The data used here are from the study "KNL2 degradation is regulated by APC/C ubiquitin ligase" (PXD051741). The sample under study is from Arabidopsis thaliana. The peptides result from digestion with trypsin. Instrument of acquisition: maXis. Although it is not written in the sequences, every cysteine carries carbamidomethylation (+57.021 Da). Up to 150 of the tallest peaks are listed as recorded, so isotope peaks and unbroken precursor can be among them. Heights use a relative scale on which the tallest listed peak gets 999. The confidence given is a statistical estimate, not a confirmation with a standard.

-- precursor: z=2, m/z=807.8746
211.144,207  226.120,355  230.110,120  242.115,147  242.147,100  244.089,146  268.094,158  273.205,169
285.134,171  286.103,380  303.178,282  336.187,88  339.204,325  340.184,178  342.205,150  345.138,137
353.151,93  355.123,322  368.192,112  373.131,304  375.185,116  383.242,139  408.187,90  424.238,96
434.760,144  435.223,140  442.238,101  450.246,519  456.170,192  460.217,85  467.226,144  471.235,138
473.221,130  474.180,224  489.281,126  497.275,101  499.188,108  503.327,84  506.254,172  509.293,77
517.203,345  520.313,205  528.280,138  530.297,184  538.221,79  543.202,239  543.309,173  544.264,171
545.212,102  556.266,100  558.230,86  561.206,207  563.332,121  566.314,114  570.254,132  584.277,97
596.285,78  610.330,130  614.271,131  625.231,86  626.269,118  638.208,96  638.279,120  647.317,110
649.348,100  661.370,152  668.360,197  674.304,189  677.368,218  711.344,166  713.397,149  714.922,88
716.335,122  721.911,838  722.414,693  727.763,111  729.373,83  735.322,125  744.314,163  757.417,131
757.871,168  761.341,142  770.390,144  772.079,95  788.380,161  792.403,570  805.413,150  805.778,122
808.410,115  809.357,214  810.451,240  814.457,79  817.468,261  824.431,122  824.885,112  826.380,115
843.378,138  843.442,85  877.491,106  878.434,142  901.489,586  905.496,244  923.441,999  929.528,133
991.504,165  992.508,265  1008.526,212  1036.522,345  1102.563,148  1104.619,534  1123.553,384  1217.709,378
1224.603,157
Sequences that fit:
1. [+42.0106]-SSSSTSIMDNLFQR, 0.99
Mods: acetylation on the N-terminus
Chemical formula: C66H107N19O26S
Precursor error: -0.6 ppm
Cleavages seen: 9 of 13
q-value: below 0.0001
Neutral mass: 1613.735 Da
Matched peaks:
- y7, 923.441
- y6, 792.403
- y3, 450.246
- y9, 1123.553
- b3-18, 286.103
- y8, 1036.522
- b4-18, 373.131
- y2, 303.178
- b5-18, 474.180
- y5, 677.368
- b6-18, 561.206
- b7-18, 674.304
- y10, 1224.603
- y4, 563.332
- y11-18^2, 647.317